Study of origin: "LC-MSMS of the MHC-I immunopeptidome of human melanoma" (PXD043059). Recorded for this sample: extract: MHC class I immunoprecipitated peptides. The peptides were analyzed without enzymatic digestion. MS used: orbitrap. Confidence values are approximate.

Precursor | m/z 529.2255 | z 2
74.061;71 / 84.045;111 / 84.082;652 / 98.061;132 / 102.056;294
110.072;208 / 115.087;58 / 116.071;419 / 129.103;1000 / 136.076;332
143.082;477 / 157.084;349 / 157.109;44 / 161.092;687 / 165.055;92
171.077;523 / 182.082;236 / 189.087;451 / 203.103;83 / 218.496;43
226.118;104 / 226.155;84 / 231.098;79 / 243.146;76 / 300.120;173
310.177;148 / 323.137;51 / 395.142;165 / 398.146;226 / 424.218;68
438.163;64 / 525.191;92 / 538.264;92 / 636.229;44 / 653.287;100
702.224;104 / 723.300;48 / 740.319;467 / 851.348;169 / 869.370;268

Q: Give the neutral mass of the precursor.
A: (m/z − 1.00728) × 2 = 1056.436 Da.

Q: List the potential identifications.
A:
1) STESDNNKY (confidence 99%)

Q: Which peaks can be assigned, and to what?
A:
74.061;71 immonium T / 84.045;111 immonium E-H2O / 84.082;652 immonium K-NH3 / 98.061;132 n/a / 102.056;294 immonium E
110.072;208 n/a / 115.087;58 n/a / 116.071;419 n/a / 129.103;1000 n/a / 136.076;332 immonium Y
143.082;477 n/a / 157.084;349 n/a / 157.109;44 n/a / 161.092;687 a2+ / 165.055;92 n/a
171.077;523 b2-H2O+ / 182.082;236 y1+ / 189.087;451 b2+ / 203.103;83 int. TE-CO / 218.496;43 n/a
226.118;104 n/a / 226.155;84 n/a / 231.098;79 int. TE / 243.146;76 int. NK / 300.120;173 b3-H2O+
310.177;148 y2+ / 323.137;51 n/a / 395.142;165 n/a / 398.146;226 n/a / 424.218;68 y3+
438.163;64 n/a / 525.191;92 n/a / 538.264;92 y4+ / 636.229;44 n/a / 653.287;100 y5+
702.224;104 n/a / 723.300;48 y6-NH3+ / 740.319;467 y6+ / 851.348;169 y7-H2O+ / 869.370;268 y7+

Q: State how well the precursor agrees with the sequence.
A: Since the calculated m/z is 529.2253, the error works out to +0.4 ppm.

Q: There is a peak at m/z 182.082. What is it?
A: What appears at m/z 182.082 is y1+, namely the last residue (Y), charge 1+.

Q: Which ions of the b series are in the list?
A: b2.